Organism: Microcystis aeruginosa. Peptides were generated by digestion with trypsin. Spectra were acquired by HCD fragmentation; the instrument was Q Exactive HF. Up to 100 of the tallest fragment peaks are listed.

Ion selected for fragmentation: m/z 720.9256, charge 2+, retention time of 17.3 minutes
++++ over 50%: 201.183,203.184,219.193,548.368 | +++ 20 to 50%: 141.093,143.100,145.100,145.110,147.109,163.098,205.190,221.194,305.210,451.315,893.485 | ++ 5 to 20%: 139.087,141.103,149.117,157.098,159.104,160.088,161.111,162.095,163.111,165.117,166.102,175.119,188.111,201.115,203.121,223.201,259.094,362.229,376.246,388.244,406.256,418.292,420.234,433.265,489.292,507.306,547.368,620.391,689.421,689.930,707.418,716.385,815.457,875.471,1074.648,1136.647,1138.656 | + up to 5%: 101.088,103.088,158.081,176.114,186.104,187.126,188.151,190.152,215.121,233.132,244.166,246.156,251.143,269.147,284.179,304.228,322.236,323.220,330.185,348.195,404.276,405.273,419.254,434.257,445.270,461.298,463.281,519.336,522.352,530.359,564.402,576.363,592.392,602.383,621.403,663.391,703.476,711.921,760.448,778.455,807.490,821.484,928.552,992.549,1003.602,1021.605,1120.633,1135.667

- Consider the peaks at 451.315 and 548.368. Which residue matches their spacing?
  Measured gap 97.053 versus residue mass 97.053: a match to proline (P).

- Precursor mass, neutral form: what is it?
  First m/z − 1.00728, then × 2: 1439.837 Da.

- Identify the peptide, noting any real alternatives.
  {"(itraq8)-TTLSADPK(itraq8)": "very high, 99%"}

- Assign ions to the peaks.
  {"y1+": 451.32, "y2+": 548.37, "y3+": 663.39, "b1+": 406.26, "b2+": 507.31, "b3+": 620.39, "b4+": 707.42, "b5+": 778.46, "b6+": 893.49, "y2-H2O+": 530.36, "b2-H2O+": 489.29, "b3-H2O+": 602.38, "b4-H2O+": 689.42, "b5-H2O+": 760.45, "b6-H2O+": 875.47, "a3+": 592.39, "precursor-H2O++": 711.92, "tag ion": 305.21}

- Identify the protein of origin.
  Phosphoenolpyruvate carboxykinase (ATP) (pckA, B0JPC7), residues 251 to 258.

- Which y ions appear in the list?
  y1, y2 and y3.

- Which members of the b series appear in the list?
  b1, b2, b3, b4, b5 and b6.

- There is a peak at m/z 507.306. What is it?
  m/z 507.306 is assigned as b2+, that is, the first 2 residues (TT), charge 1+.